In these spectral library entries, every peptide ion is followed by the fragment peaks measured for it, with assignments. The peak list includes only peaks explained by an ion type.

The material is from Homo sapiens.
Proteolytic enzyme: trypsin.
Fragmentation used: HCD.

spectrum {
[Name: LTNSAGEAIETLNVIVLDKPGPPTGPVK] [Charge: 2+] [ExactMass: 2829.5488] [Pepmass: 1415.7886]
  215.139,94 = b2
  258.108,96 = int AGE
  311.173,53 = b3-H2O
  327.202,68 = int LNV
  329.146,67 = int AGEA
  329.180,78 = b3
  343.235,77 = y3
  400.256,72 = y4
  507.255,56 = int PGPPTG
  655.310,68 = b7-H2O
  673.313,76 = b7
  695.410,390 = y7
  726.346,67 = b8-H2O
  727.328,119 = b8-NH3
  744.354,177 = b8
  752.434,162 = y8
  840.412,84 = b9-NH3
  849.485,999 = y9
  977.578,434 = y10
  1069.508,54 = b11-H2O
  1092.606,149 = y11
  1205.691,182 = y12
  1206.693,270 = y12 13C
  1304.762,152 = y13
  1417.841,157 = y14
  1418.846,209 = y14 13C
}
How sure: 0.99

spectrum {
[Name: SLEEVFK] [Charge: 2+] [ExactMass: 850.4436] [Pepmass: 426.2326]
  120.082,49 = imm. F
  129.103,59 = y1-H2O
  130.087,35 = y1-NH3
  147.114,77 = y1
  173.130,999 = a2
  201.125,160 = b2
  215.141,23 = int LE-CO
  243.135,23 = int LE
  259.094,88 = int EE
  276.171,34 = y2-H2O
  294.184,255 = y2
  312.158,22 = b3-H2O
  340.153,48 = int EEV-H2O
  358.163,71 = int EEV
  393.251,81 = y3
  459.214,20 = b4
  504.290,33 = y4-H2O
  505.229,10 = int EEVF
  522.296,116 = y4
  633.330,134 = y5-H2O
  651.339,599 = y5
  764.424,48 = y6
}
How sure: 0.99

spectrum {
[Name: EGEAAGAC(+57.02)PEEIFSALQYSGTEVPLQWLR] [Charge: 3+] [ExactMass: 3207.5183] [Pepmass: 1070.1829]
  101.071,69 = imm. Q
  120.081,145 = imm. F
  136.076,66 = imm. Y
  175.119,91 = y1
  242.150,81 = int LQ
  258.109,108 = int GEA
  288.203,85 = y2
  298.103,49 = b3-H2O
  339.203,54 = int PLQ
  356.144,47 = int PEE
  369.141,83 = b4-H2O
  440.177,49 = b5-H2O
  458.188,65 = b5
  474.282,146 = y3
  497.199,75 = b6-H2O
  516.176,48 = int C(+57.02)PEE
  568.236,70 = b7-H2O
  586.246,115 = b7
  602.340,63 = y4
  728.268,61 = b8-H2O
  746.277,161 = b8
  812.477,999 = y6
  911.546,269 = y7
  1040.589,169 = y8
  1101.411,241 = b11
  1141.638,127 = y9
  1198.658,291 = y10
  1214.496,223 = b12
  1285.691,293 = y11
  1361.566,51 = b13
  1448.757,198 = y12
  1576.813,71 = y13
}
How sure: 0.99